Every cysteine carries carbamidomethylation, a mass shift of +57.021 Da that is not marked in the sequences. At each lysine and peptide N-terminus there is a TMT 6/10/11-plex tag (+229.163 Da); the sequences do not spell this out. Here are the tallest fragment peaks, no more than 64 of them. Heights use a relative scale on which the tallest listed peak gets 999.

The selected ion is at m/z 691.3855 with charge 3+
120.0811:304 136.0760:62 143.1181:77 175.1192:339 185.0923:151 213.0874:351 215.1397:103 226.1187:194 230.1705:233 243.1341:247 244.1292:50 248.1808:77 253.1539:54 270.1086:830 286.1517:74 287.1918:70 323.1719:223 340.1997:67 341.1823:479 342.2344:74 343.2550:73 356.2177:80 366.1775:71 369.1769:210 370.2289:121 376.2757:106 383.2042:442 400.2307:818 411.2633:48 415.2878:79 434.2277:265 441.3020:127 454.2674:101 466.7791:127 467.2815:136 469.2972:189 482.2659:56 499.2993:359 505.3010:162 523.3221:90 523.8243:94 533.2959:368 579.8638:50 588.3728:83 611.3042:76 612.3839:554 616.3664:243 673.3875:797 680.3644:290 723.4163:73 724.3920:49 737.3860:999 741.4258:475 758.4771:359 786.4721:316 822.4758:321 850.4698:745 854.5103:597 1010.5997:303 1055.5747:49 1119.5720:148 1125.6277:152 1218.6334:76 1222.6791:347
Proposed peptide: GM(ox)VFGIPDGVLELVPQR
How sure: 99%
Other contenders: none
Precursor error: +0.4 ppm
Bond coverage: 15 of 16
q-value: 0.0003
Residues whose order the peaks leave open: P15-Q16
Fragment ions: 737.39 = b5; 270.11 = internal PDG; 400.23 = y3; 673.39 = b5-64; 850.47 = b6; 854.51 = y7; 612.38 = y5; 741.43 = y6; 383.20 = y3-17; 533.30 = b3; 499.30 = y4; 213.09 = internal PD; 1222.68 = y11; 175.12 = y1; 822.48 = a6; 786.47 = b6-64; 120.08 = immonium F; 1010.60 = y9; 680.36 = b4; 434.23 = b2; 243.13 = internal LE; 616.37 = b4-64; 230.17 = tag ion; 369.18 = internal PDGV; 226.12 = internal PQ; 469.30 = b3-64; 505.30 = a3; 1125.63 = y10; 185.09 = internal PD-28; 1119.57 = b9; 370.23 = b2-64; 215.14 = internal LE-28; 356.22 = internal LEL; 1218.63 = b10; 611.30 = internal PDGVLE; 286.15 = y2-17; 723.42 = y6-18; 287.19 = b1; 1055.57 = b9-64

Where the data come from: Source organism: Homo sapiens. The sample: material: lung tissue; clinical group: never-smoker lung adenocarcinoma without EGFR or ALK alteration; extract: tryptic peptides, high-pH reversed-phase fraction, global proteome; fraction: 18. The protease here was trypsin. MS2 spectra: HCD, acquired on Q Exactive.